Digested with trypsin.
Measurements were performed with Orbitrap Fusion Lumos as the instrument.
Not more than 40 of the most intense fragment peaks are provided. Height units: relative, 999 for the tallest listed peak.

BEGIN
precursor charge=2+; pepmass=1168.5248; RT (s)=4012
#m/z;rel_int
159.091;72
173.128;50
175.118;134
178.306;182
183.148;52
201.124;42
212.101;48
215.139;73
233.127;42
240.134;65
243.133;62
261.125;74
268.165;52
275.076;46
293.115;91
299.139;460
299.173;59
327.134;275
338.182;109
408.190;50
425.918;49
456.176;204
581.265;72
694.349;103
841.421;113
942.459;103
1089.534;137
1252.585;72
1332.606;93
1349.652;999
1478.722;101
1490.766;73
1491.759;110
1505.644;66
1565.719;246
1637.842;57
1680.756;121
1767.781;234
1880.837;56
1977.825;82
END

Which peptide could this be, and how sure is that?
- YYEVSESEPYFTFLNEYR | 99%

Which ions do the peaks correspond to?
1349.652 y10, 299.139 a2, 327.134 b2, 1565.719 y12, 456.176 b3, 1089.534 y8, 175.118 y1, 841.421 y6, 338.182 y2, 942.459 y7, 694.349 y5, 1332.606 y10-17, 293.115 YE internal, 261.125 PY internal, 1252.585 y9, 581.265 y4, 1880.837 y15, 408.190 PYF internal, 233.127 PY-28 internal